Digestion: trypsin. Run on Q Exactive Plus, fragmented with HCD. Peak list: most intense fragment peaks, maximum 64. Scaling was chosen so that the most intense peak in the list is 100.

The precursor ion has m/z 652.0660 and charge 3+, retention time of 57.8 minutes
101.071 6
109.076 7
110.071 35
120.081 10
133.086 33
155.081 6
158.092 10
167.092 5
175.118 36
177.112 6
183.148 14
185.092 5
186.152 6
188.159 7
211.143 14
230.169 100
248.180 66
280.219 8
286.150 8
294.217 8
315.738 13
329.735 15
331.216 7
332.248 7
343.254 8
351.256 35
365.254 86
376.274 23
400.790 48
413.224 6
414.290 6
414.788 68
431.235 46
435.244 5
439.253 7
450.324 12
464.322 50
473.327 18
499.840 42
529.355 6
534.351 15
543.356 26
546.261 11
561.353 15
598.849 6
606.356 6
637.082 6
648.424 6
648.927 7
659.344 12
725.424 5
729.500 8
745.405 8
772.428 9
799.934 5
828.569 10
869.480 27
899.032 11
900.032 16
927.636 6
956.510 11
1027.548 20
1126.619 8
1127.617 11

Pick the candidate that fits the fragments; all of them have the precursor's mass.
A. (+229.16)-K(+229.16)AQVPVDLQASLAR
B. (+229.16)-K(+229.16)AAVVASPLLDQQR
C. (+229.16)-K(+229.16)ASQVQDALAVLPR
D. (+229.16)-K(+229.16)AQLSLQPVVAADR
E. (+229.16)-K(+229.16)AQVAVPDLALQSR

The answer is B. Matched b and y ions: 3 for A, 21 for B, 3 for C, 3 for D and 3 for E.

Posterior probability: 99%
Fragment annotation: 175.118 -> y1+, 431.235 -> y3+, 546.261 -> y4+, 659.344 -> y5+, 772.428 -> y6+, 869.480 -> y7+, 435.244 -> y7++, 956.510 -> y8+, 1027.548 -> y9+, 1126.619 -> y10+, 294.217 -> b1++, 329.735 -> b2++, 729.500 -> b3+, 365.254 -> b3++, 828.569 -> b4+, 414.788 -> b4++, 927.636 -> b5+, 464.322 -> b5++, 499.840 -> b6++, 543.356 -> b7++, 648.424 -> b9++, 158.092 -> y1-NH3+, 286.150 -> y2-NH3+, 413.224 -> y3-H2O+, 534.351 -> b7-H2O++, 183.148 -> int PL-CO, 185.092 -> int SP, 211.143 -> int PL, 439.253 -> int PLLD, 101.071 -> imm(Q), 230.169 -> whole tag, 648.927 -> b9++ M+1, 1127.617 -> y10+ M+1